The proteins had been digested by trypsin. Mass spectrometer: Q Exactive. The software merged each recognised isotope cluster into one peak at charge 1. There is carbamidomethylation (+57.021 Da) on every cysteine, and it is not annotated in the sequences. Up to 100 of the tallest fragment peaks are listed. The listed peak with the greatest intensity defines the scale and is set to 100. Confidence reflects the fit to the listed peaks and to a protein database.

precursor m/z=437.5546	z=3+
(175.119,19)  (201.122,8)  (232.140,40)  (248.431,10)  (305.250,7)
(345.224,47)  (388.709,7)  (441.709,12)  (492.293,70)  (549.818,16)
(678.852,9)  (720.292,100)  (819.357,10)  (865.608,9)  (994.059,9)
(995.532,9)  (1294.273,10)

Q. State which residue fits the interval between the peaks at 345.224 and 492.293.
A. Delta = 147.069; match: phenylalanine (F) (residue mass 147.068).

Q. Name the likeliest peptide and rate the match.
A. {"ERDFGDVFLGR": "99%"}

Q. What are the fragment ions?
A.
* 720.292 = b6
* 492.293 = y4
* 345.224 = y3
* 232.140 = y2
* 175.119 = y1
* 819.357 = b7

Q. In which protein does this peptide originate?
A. COP9 signalosome complex subunit 3 (csn-3, Q9N425), residues 226 to 236.